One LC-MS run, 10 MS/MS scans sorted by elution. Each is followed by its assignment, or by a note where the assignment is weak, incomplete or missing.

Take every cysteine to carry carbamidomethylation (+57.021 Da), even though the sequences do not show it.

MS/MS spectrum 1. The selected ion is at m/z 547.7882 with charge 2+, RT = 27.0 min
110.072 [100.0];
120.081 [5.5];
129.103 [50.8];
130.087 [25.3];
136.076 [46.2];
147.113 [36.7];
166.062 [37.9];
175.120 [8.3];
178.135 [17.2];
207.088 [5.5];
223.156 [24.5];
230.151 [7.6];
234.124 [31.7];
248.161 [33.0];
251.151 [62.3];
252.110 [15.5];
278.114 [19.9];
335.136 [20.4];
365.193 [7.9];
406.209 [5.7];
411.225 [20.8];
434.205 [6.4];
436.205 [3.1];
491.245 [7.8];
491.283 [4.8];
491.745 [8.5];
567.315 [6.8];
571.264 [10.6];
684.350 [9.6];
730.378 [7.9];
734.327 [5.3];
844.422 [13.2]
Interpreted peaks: 110.072 imm(H), 251.151 b2, 129.103 y1-H2O, 136.076 imm(Y), 147.113 y1, 248.161 y2, 130.087 y1-NH3, 223.156 a2, 411.225 y3, 335.136 int NYG, 278.114 int NY, 252.110 int HN, 844.422 y7, 684.350 b6, 491.745 y8 2+ M+1, 730.378 y6, 365.193 b3, 491.245 y8 2+, 230.151 y2-H2O, 567.315 y5, 434.205 int NYGV
Peptide call: LHNYGVYTK
ID confidence: confident, 99%
Mods: none
Mass error: +5.7 ppm
Taxon: Equus caballus
Precursor neutral mass: 1093.562 Da

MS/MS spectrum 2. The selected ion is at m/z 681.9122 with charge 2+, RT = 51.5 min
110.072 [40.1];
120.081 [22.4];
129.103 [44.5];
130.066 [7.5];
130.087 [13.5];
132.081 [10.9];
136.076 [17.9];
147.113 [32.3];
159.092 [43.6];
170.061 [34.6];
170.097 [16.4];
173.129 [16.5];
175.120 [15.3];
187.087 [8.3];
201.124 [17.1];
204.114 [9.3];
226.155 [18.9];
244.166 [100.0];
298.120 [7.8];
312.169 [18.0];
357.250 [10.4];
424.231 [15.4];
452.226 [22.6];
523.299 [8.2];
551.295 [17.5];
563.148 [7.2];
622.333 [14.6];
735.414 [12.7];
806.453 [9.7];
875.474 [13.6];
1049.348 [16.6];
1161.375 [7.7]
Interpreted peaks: 244.166 y2, 129.103 y1-H2O, 110.072 imm(H), 147.113 y1, 452.226 b4, 226.155 y2-H2O, 551.295 b5, 201.124 b2, 173.129 a2, 424.231 a4, 622.333 b6, 875.474 b9-H2O, 130.087 y1-NH3, 735.414 b7, 357.250 y3, 806.453 b8, 523.299 a5
Peptide call: SLNHVAIASILPK
ID confidence: confident, 99%
Mods: none
Mass error: +5.0 ppm
Taxon: Equus caballus
Precursor neutral mass: 1361.810 Da

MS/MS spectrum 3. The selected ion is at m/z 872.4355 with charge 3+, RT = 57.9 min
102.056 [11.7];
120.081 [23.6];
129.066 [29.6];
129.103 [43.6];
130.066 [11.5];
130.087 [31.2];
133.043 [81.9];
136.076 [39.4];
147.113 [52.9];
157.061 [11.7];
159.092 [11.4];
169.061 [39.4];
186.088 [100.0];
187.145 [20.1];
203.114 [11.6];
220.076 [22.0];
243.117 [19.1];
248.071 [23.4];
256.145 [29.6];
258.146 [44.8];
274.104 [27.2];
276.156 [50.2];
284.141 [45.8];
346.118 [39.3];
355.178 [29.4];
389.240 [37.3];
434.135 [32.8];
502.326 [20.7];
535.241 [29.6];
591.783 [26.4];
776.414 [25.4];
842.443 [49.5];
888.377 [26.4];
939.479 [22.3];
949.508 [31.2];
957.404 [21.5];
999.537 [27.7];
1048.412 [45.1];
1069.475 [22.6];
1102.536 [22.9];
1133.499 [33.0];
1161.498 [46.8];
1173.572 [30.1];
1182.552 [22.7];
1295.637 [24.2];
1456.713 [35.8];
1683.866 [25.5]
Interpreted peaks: 186.088 b2, 133.043 imm(C(cam)), 147.113 y1, 276.156 y2, 842.443 y14 2+, 258.146 y2-H2O, 129.103 y1-H2O, 169.061 b2-NH3, 346.118 b3, 389.240 y3, 434.135 int CSGE, 130.087 y1-NH3, 949.508 y16 2+, 274.104 int SGE, 1683.866 y14, 502.326 y4, 102.056 imm(E)
Peptide call: GQCSGEVTLPDCPRLTNDILLEK
ID confidence: probable, 90%
Mods: only the fixed ones
Mass error: +4.4 ppm
Taxon: Equus caballus
Precursor neutral mass: 2614.285 Da

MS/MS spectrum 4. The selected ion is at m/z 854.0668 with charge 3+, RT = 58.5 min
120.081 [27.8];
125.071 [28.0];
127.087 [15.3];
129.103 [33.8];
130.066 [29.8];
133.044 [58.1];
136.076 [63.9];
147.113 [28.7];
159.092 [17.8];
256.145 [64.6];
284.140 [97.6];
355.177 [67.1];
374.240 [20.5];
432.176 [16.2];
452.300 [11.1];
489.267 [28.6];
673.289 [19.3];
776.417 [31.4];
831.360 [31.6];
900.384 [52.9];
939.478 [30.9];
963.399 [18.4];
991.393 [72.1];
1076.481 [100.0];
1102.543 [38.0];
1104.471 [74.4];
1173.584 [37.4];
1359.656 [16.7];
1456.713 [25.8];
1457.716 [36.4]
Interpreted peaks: 1076.481 a11, 284.140 int PW, 1104.471 b11, 991.393 b10, 355.177 int PWA, 256.145 int PW-CO, 136.076 imm(Y), 133.044 imm(C(cam)), 1102.543 y9, 1173.584 y10, 1457.716 y12 M+1, 129.103 y1-H2O, 831.360 b9, 776.417 y7, 939.478 y8, 147.113 y1, 489.267 y4, 1456.713 y12, 374.240 y3, 673.289 b7, 963.399 a10, 159.092 imm(W), 1359.656 y11
Peptide call: SGAGREDSACIPWAYYSTVDQVK
ID confidence: confident, 99%
Mods: only the fixed ones
Mass error: +3.3 ppm
Taxon: Equus caballus
Precursor neutral mass: 2559.179 Da

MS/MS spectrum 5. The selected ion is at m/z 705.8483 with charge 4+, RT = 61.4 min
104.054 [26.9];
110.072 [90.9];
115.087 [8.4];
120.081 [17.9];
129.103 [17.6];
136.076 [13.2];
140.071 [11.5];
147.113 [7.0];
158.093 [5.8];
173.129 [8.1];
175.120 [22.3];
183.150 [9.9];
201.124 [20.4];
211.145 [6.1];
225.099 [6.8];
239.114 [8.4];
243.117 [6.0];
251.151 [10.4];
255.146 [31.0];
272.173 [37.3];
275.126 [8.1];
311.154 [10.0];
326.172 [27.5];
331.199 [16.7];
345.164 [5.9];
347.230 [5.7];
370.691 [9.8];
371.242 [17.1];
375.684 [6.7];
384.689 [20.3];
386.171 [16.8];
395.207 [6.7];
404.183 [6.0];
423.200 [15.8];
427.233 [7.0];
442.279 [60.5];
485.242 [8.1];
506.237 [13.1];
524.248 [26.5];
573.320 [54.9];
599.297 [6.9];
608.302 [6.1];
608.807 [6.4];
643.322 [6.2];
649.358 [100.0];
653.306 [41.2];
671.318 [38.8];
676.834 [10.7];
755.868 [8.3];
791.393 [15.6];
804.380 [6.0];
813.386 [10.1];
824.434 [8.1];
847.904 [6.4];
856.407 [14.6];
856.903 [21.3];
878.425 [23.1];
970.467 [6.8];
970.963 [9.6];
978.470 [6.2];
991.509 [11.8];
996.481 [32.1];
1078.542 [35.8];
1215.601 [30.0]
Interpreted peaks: 110.072 imm(H), 442.279 y4, 573.320 y5, 653.306 b6-H2O, 671.318 b6, 272.173 y2, 1078.542 y10, 996.481 b9, 255.146 y2-NH3, 1215.601 y11, 326.172 int PLD, 104.054 imm(M), 524.248 b5, 878.425 y8, 175.120 y1, 856.903 y16 2+ M+1, 201.124 int LS, 384.689 b7 2+, 120.081 imm(F), 371.242 y3, 423.200 b4, 791.393 y7, 856.407 y16 2+, 506.237 b5-H2O, 991.509 y9, 676.834 y12 2+, 251.151 int IH, 183.150 int PL-CO, 970.963 y18 2+ M+1, 239.114 int HT, 755.868 y14 2+, 173.129 int LS-CO, 275.126 int HH, 599.297 y11-H2O 2+, 225.099 int HS, 970.467 y18 2+, 375.684 b7-H2O 2+, 395.207 a4, 608.807 y11 2+ M+1, 643.322 a6, 978.470 b9-H2O, 608.302 y11 2+, 211.145 int PL, 804.380 y15-NH3 2+, 158.093 y1-NH3
Peptide call: GDIHTFPLDLSNSAHHSLSSMMAVPR
ID confidence: confident, 99%
Mods: none
Mass error: +5.6 ppm
Taxon: Equus caballus
Precursor neutral mass: 2819.364 Da

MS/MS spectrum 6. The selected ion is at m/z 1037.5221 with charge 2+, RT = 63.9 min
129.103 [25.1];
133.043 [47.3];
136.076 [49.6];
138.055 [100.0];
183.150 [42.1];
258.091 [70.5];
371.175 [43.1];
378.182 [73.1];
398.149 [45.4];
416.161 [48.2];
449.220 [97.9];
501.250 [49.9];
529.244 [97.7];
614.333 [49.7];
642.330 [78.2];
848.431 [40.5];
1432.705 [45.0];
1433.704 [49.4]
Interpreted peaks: 449.220 y4, 529.244 b5, 642.330 b6, 378.182 y3, 258.091 int PC, 501.250 a5, 614.333 a6, 1433.704 y13 M+1, 416.161 int PCSA, 133.043 imm(C(cam)), 1432.705 y13, 371.175 b3, 183.150 a2, 848.431 y8, 129.103 y1-H2O
Peptide call: IPCSALLQDDITQAVACAK
ID confidence: probable, 90%
Mods: only the fixed ones
Mass error: +3.0 ppm
Taxon: Equus caballus
Precursor neutral mass: 2073.030 Da

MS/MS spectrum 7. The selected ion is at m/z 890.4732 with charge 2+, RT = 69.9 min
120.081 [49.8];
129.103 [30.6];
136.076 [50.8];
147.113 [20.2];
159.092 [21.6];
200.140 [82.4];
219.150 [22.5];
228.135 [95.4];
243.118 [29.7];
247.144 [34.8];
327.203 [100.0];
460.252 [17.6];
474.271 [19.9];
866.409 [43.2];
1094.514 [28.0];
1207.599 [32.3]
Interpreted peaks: 327.203 b3, 228.135 b2, 200.140 a2, 120.081 imm(F), 866.409 y8, 247.144 int VF, 1207.599 y11, 129.103 y1-H2O, 1094.514 y10, 219.150 int VF-CO, 147.113 y1, 474.271 b4, 460.252 y4
Peptide call: NLVFVIDISTSMQGQK
ID confidence: confident, 99%
Mods: none
Mass error: +4.6 ppm
Taxon: Equus caballus
Precursor neutral mass: 1778.932 Da

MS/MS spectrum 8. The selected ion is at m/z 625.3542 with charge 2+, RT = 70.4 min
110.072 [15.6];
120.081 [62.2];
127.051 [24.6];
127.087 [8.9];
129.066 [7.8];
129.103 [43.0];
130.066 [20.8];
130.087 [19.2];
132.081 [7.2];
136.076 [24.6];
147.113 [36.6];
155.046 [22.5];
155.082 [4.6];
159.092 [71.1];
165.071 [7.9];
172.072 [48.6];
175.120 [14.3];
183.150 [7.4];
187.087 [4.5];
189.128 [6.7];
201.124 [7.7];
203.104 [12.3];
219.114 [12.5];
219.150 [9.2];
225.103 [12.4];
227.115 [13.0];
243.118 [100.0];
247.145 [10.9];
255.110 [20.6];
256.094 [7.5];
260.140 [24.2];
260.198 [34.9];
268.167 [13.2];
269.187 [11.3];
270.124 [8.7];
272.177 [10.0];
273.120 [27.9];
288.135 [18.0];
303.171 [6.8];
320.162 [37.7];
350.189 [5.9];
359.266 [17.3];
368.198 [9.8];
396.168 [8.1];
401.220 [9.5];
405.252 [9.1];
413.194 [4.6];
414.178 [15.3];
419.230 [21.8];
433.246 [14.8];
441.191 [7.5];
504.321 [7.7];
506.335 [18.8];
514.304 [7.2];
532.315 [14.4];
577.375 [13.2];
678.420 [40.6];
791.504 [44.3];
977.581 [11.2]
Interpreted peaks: 159.092 imm(W), 120.081 imm(F), 172.072 b2, 791.504 y7, 129.103 y1-H2O, 678.420 y6, 320.162 int TAF, 147.113 y1, 260.198 y2, 273.120 b3, 260.140 int TW-CO, 155.046 b2-NH3, 419.230 int TAFV, 255.110 b3-H2O, 130.087 y1-NH3, 506.335 y4, 288.135 int TW, 359.266 y3, 433.246 int LTAF, 577.375 y5, 219.114 int AF, 977.581 y8, 247.145 int FV, 401.220 int TWL, 219.150 int FV-CO, 270.124 int TW-H2O, 256.094 b3-NH3, 441.191 b4-H2O
Peptide call: GNTWLTAFVLK
ID confidence: confident, 99%
Mods: none
Mass error: +5.7 ppm
Precursor neutral mass: 1248.694 Da

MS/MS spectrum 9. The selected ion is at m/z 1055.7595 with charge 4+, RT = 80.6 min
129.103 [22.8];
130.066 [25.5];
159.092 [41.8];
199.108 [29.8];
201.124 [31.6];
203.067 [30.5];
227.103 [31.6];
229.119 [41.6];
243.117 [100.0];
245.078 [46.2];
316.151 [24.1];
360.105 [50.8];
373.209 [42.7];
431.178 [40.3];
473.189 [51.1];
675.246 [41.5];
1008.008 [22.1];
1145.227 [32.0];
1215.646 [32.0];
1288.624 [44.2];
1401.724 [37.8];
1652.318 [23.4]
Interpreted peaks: 243.117 y4-NH3 2+, 473.189 int DLDE, 360.105 int DED, 245.078 int DE, 373.209 y3, 159.092 imm(W), 229.119 int DL, 675.246 b6, 431.178 b4, 1401.724 y11, 1215.646 y10, 227.103 int PE, 201.124 int DL-CO, 203.067 b2, 199.108 int PE-CO, 130.066 y2-NH3 2+, 316.151 b3, 129.103 y1-H2O
Peptide call: SDLDEDIMPEEDIVSRSQFPESWLWTIEELKEPEK
ID confidence: possible, 60%
Precursor neutral mass: 4219.009 Da

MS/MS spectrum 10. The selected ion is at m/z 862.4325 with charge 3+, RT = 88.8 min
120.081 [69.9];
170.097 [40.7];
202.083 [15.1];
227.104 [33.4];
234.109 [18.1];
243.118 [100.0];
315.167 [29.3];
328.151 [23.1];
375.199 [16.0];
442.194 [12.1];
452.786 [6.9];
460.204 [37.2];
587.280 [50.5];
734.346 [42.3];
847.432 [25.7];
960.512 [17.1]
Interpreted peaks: 120.081 imm(F), 587.280 y5, 734.346 y6, 315.167 b3, 847.432 y7, 960.512 y8, 375.199 y3, 202.083 b2
Peptide call: NSLLGMEGANSIFSGFLLFPDREA
ID confidence: probable, 90%
Mods: none
Mass error: +4.8 ppm
Taxon: Equus caballus
Precursor neutral mass: 2584.276 Da

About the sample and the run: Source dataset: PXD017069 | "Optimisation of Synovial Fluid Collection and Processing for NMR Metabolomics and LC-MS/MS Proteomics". This sample is of Equus caballus origin. Hyaluronidase treatment, centrifugation and filtration; optional ProteoMiner enrichment; RapiGest, DTT/iodoacetamide, optional Lys-C then trypsin digestion; nanoLC C18 (30-90 min gradient) on Q Exactive HF, positive-mode data-dependent top-10 HCD. Conditions of this sample: material: synovial fluid; digestion: Lys-C then trypsin. Peptides were produced with trypsin as the protease.